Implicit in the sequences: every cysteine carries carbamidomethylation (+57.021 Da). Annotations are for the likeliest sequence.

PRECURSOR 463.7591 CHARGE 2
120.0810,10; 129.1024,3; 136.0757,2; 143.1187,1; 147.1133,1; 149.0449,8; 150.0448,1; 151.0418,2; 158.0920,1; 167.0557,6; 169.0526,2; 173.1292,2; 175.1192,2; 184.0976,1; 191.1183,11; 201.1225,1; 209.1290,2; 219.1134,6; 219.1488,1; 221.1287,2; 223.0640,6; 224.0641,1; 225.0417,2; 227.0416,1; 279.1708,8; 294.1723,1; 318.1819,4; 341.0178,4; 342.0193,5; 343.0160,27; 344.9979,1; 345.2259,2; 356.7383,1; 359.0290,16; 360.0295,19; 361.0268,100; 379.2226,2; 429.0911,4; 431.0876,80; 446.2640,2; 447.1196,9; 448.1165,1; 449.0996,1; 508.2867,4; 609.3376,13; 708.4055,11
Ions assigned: 175.12 y1 +R | 345.23 y3 +GL | 508.29 y4 +Y | 609.34 y5 +T | 708.41 y6 +V | 219.11 b2 +AF | 318.18 b3 +V | 158.09 y1-NH3 | 191.12 a2 | 120.08 immonium F | 136.08 immonium Y
Peptide matches:
1. AFVTYGLR	confident
Modified residues: none
Chemical formula: C44H67N11O11
Monoisotopic mass: 925.5022 Da
Cleavages seen: 5 of 7
Neutral mass: 925.504 Da
Residues the ladder does not order: A1-F2, G6-L7

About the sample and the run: Digestion was done with trypsin. Acquired on LTQ Orbitrap Elite with HCD.